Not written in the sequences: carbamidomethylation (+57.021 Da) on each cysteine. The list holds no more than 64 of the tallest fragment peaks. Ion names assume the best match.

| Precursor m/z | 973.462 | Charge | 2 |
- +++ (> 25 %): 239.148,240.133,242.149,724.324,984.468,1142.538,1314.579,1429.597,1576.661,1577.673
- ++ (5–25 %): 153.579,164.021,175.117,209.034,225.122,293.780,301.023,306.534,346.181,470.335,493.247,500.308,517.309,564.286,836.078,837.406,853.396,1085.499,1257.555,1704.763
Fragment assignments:
175.117	y1
225.122	b2-17
242.149	b2
346.181	y3
493.247	y4
517.309	b4
564.286	y5
724.324	y6
837.406	y7
984.468	y8
1085.499	y9
1142.538	y10
1257.555	y11
1314.579	y12
1429.597	y13
1576.661	y14
1577.673	y14 isotope
1704.763	y15
Best candidate: IQKFDGN(+0.98)GTFLCAFGNR [99%]
Monoisotopic mass: 1944.9152 Da | Protein's organism: Nitrospira moscoviensis | Neutral mass: 1944.909 Da | Order taken from the database: I1-Q2, G15-N16

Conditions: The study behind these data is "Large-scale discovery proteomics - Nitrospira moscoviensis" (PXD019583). The specimen is from Nitrospira moscoviensis. Recorded for this sample: run type: fraction series; strain: M-1; genome: NZ_CP011801.1; material: cells; medium: NOB mineral salts medium with nitrite; setting: membrane bioreactor, steady state; extract: soluble protein fraction, high pH reversed-phase fractionated; fraction: high pH fraction 7. Digestion of the proteins employed trypsin. Spectra were acquired on Q Exactive.